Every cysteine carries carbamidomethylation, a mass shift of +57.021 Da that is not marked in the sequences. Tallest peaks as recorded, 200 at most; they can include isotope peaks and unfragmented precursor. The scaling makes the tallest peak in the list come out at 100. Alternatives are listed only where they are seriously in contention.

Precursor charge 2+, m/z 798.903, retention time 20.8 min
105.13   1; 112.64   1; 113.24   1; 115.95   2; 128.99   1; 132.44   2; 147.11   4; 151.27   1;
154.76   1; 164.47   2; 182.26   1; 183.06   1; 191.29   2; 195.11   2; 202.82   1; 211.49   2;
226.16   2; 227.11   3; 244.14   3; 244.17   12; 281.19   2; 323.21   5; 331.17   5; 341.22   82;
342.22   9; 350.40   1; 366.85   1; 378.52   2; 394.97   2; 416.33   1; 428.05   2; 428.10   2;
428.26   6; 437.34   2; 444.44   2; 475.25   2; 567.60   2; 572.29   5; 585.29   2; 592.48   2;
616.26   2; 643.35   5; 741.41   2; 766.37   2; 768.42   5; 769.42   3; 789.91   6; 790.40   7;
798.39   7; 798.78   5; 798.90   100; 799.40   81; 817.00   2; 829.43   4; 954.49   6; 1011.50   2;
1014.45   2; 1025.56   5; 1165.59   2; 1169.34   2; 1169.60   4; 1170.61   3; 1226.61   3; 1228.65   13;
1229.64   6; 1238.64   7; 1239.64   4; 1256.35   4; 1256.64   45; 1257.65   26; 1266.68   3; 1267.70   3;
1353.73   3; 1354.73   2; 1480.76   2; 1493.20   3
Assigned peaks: 147.11 (y1 +K), 244.17 (y2 +P), 341.22 (y3 +P), 428.26 (y4 +S), 643.35 (y7 +GTG), 1169.60 (y13), 244.14 (b2 +SR), 331.17 (b3 +S), 572.29 (b6 +PGS), 1011.50 (b11), 585.29 (b13^2 +TG), 226.16 (y2-H2O), 323.21 (y3-H2O), 227.11 (b2-NH3), 789.91 (p-H2O^2), 790.40 (p-NH3^2), 798.90 (p^2), 195.11 (internal PP), 342.22 (y3 isotope), 799.40 (p^2 isotope), 1170.61 (y13 isotope)
ID: SRSPGSPVGEGTGSPPK (confidence 99%)
Modified residues: none
Theoretical neutral mass: 1595.7903 Da
Intensity explained: 62%
Protein's organism: Homo sapiens
Stretches of unproven order: S1-R2, G5-S6, P7-E10, T12-G13

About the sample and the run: Sample from Homo sapiens. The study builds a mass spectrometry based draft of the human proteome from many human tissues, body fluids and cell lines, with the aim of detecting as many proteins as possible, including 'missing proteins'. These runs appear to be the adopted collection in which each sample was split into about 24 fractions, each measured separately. Proteolysis was carried out with trypsin. Fragmented by HCD.